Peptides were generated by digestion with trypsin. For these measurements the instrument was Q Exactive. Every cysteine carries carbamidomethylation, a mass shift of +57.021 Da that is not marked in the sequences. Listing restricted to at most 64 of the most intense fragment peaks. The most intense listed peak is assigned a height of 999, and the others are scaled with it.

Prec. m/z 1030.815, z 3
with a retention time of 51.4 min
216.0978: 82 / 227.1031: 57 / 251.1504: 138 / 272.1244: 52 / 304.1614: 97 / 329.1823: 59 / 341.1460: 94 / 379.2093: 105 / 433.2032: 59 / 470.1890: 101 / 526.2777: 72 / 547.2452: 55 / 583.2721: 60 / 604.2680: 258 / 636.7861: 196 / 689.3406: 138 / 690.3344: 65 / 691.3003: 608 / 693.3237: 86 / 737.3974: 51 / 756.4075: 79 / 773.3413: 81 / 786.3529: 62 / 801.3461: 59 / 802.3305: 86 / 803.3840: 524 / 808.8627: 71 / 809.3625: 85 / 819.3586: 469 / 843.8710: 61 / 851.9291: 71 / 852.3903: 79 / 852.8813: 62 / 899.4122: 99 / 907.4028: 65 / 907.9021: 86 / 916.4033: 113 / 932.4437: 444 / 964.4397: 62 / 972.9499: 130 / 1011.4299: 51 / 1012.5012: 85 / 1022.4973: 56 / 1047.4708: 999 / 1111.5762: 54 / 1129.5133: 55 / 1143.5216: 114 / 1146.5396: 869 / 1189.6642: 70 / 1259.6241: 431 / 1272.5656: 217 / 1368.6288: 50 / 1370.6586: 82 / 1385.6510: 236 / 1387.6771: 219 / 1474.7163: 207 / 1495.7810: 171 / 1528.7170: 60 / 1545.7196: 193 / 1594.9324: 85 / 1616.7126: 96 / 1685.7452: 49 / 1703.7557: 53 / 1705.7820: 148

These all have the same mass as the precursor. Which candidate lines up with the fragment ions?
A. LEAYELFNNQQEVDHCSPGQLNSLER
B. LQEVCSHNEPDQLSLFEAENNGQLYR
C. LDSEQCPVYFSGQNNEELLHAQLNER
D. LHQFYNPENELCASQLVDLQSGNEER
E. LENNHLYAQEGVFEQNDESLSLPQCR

D fits best. Totals of matched b and y ions: 1 for A, 1 for B, 2 for C, 29 for D and 1 for E.

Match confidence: almost certain, 99%
Peak annotations: internal-SQ = 216.0978 | internal-PE = 227.1031 | b(2) = 251.1504 | y(2) = 304.1614 | internal-SQL = 329.1823 | internal-NPE = 341.1460 | b(3) = 379.2093 | y(3) = 433.2032 | internal-PENE = 470.1890 | b(4) = 526.2777 | y(4) = 547.2452 | internal-PENEL = 583.2721 | y(5) = 604.2680 | b(10)++ = 636.7861 | b(5) = 689.3406 | b(5) isotope = 690.3344 | y(6) = 691.3003 | b(11)++ = 693.3237 | b(12)++ = 773.3413 | b(6)-NH3 = 786.3529 | y(7)-H2O = 801.3461 | y(7)-NH3 = 802.3305 | b(6) = 803.3840 | b(13)++ = 808.8627 | b(13)++ isotope = 809.3625 | y(7) = 819.3586 | b(14)-NH3++ = 843.8710 | b(15)-H2O++ = 907.4028 | b(15)-NH3++ = 907.9021 | b(15)++ = 916.4033 | y(8) = 932.4437 | b(16)-NH3++ = 964.4397 | b(16)++ = 972.9499 | y(9) = 1047.4708 | y(10)-NH3 = 1129.5133 | b(9) = 1143.5216 | y(10) = 1146.5396 | y(11) = 1259.6241 | b(10) = 1272.5656 | b(11)-NH3 = 1368.6288 | y(12)-NH3 = 1370.6586 | b(11) = 1385.6510 | y(12) = 1387.6771 | y(13) = 1474.7163 | y(14)-NH3 = 1528.7170 | p++ = 1545.7196 | b(13) = 1616.7126 | b(14)-H2O = 1685.7452 | b(14) = 1703.7557 | y(15) = 1705.7820